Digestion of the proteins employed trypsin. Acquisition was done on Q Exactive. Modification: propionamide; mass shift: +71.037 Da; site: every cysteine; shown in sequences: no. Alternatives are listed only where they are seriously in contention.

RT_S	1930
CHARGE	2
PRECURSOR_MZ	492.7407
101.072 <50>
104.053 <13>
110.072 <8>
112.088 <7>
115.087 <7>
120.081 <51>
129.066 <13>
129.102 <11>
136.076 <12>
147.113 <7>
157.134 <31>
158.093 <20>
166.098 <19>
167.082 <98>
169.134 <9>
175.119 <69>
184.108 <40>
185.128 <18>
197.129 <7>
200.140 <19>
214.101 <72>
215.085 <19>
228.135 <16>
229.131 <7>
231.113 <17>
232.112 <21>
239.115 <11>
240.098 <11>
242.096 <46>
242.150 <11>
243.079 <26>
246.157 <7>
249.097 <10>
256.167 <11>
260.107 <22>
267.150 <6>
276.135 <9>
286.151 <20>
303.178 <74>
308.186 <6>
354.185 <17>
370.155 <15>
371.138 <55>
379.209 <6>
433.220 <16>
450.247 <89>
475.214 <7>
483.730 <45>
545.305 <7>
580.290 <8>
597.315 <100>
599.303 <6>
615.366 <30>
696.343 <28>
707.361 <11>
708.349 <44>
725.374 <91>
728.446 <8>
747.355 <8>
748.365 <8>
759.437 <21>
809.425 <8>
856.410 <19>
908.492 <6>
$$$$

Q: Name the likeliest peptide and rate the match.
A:
1) QMQFFGAR: 0.99

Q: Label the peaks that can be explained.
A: 597.315: y5; 725.374: y6; 450.247: y4; 303.178: y3; 175.119: y1; 371.138: b3-NH3; 120.081: imm(F); 101.072: a1; 242.096: b2-H2O; 483.730: precursor-H2O(2+); 708.349: y6-NH3; 243.079: b2-NH3; 260.107: b2; 232.112: a2; 158.093: y1-NH3; 286.151: y3-NH3; 856.410: y7; 433.220: y4-NH3; 370.155: b3-H2O; 129.066: int GA; 104.053: imm(M); 276.135: int QF; 580.290: y5-NH3; 246.157: y2; 229.131: y2-NH3; 112.088: imm(R-NH3)
Probable co-eluting peptide: AIAALQVLPASEHR, charge 3, m/z 492.62; its peaks: 185.128: b2; 256.167: b3; 696.343: y6; 809.425: y7; 908.492: y8